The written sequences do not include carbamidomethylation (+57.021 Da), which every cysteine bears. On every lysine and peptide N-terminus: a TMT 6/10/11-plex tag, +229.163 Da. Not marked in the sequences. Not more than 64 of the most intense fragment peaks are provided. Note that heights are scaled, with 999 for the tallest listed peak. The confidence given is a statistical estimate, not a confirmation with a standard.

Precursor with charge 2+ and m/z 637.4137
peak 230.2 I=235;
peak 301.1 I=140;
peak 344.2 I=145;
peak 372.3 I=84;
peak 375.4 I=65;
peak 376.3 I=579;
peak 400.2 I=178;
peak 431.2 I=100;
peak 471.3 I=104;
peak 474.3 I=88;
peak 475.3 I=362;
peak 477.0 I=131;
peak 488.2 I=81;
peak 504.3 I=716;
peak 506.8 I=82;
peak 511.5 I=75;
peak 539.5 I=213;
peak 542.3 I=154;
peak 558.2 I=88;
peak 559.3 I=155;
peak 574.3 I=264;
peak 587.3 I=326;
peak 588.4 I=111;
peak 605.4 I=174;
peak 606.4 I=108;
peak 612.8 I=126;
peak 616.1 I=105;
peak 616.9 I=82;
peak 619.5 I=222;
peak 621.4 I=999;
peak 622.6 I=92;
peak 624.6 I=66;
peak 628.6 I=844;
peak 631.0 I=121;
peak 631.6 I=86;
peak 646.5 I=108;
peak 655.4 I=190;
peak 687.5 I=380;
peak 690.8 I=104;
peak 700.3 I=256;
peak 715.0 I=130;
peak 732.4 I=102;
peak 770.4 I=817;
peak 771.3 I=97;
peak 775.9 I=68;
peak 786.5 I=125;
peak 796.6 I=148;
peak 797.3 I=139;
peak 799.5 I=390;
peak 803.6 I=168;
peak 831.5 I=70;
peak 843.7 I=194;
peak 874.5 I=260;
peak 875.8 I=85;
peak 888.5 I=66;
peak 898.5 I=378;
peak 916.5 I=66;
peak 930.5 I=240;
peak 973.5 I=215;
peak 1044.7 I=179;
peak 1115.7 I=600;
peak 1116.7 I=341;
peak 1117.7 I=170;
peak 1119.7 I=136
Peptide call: NSGVIVVK
Conf.: very high, 99%
Alternatives: none close
Formula: C52[13C]8H106N12[15N]2O15 | Calculated mass: 1272.8171 Da | Error: -3.3 ppm | Explained intensity: 36% | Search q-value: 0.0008 | Species: Rattus norvegicus | Order taken from the database: none
Interpreted peaks:
prec-H2O 2+: 628.6
y1: 376.3
b6: 799.5
y4: 687.5
b7: 898.5
y2: 475.3
b4: 587.3
y3: 574.3
b5: 700.3
y7: 930.5
y6: 843.7
b1 or y4 2+: 344.2
y5: 786.5
b4 isotope: 588.4
b3-NH3: 471.3
b2: 431.2
b3: 488.2

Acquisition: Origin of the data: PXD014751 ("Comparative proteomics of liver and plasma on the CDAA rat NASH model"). The sample is from Rattus norvegicus. Experimental condition: strain: Han Wistar (RjHan:WI); time: 12 weeks on diet; diet: CDAA and CSAA animals mixed in one TMT plex. The proteins underwent trypsin digestion. Mass spectrometer Orbitrap Fusion Lumos, fragmentation CID. MS2 resolution: low (0.5 m/z tolerance).